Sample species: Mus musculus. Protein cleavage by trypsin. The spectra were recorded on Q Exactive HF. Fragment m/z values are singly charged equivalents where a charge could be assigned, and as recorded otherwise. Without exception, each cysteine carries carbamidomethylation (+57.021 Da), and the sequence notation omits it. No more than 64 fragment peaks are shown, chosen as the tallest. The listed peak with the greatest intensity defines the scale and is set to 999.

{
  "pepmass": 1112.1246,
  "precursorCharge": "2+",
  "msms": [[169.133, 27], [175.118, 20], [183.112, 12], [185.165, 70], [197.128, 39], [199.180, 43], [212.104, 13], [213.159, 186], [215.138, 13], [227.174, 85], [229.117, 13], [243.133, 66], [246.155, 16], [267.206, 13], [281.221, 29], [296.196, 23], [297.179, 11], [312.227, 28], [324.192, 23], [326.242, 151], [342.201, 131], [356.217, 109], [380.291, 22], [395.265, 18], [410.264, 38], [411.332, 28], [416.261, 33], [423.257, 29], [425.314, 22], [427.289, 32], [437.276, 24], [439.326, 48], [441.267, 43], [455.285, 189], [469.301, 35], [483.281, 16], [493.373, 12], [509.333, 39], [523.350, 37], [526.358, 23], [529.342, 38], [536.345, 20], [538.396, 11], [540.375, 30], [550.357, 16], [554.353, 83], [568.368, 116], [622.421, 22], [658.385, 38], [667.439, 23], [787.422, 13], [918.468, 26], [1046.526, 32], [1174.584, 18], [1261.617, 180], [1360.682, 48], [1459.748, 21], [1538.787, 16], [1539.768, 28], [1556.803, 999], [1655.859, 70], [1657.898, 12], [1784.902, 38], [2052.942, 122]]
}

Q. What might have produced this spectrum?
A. LVLLEVPVVSQQMEELGLAR - almost certain

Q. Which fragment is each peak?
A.
1556.803,y(14)+
455.285,internal VLLE
213.159,b(2)+
1261.617,y(11)+
326.242,b(3)+
342.201,internal LEV
568.368,b(5)+
356.217,internal LLE
227.174,internal LL
1655.859,y(15)+
185.165,a(2)+
243.133,internal LE
1360.682,y(12)+
439.326,b(4)+
199.180,internal LL-CO
197.128,internal VP
529.342,y(5)+
658.385,y(6)+
1784.902,y(16)+
416.261,y(4)+
1046.526,y(9)+
540.375,a(5)+
1539.768,y(14)-NH3+
411.332,a(4)+
169.133,internal VP-CO
918.468,y(8)+
667.439,b(6)+
296.196,internal VPV
324.192,internal LEV-H2O
1459.748,y(13)+
175.118,y(1)+
395.265,internal VPVV
1174.584,y(10)+
550.357,b(5)-H2O+
246.155,y(2)+
1538.787,y(14)-H2O+
787.422,y(7)+
215.138,internal LE-CO
229.117,internal EV

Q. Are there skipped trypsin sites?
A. It has none.